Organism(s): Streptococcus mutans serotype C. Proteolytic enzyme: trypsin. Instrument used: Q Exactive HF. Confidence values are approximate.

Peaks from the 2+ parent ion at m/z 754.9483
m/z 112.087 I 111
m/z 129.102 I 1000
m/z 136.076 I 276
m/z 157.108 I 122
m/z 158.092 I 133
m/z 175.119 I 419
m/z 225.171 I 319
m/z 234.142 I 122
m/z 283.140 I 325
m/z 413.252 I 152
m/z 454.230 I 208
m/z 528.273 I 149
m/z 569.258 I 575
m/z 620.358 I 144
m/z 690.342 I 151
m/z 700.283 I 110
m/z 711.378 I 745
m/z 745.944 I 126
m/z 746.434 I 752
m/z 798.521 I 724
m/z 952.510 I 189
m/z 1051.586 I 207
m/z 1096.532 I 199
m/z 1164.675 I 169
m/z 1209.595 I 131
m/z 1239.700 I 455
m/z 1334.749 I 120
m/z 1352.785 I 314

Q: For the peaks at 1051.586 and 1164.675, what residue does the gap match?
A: The residue mass of leucine or isoleucine (L/I) is 113.084, which matches the gap of 113.089.

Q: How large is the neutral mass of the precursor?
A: From (m/z − 1.00728) × 2 we get 1507.882 Da.

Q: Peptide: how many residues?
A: Its length is 13 residues.

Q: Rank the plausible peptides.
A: RLPQTDQLVLLGR
Reliability: near certain
Runners-up: nothing close

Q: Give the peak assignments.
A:
precursor-NH3++	746.434
b_6	711.378
y_7	798.521
y_11	1239.700
y_1	175.119
y_12	1352.785
b_9	1051.586
b_8	952.510
b_10	1164.675
y_11++	620.358
y_1-NH3	158.092
precursor-H2O++	745.944
y_1-H2O	157.108
imm. R-NH3	112.087

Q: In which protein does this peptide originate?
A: SDR family oxidoreductase (IGS65_001305, A0AAX1K2Z7), residues 22 to 34.

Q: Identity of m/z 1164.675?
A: m/z 1164.675 = b_10; the first 10 residues (RLPQTDQLVL), charge 1+.

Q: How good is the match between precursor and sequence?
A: Referenced to the computed m/z of 754.9490, the error is -0.9 ppm.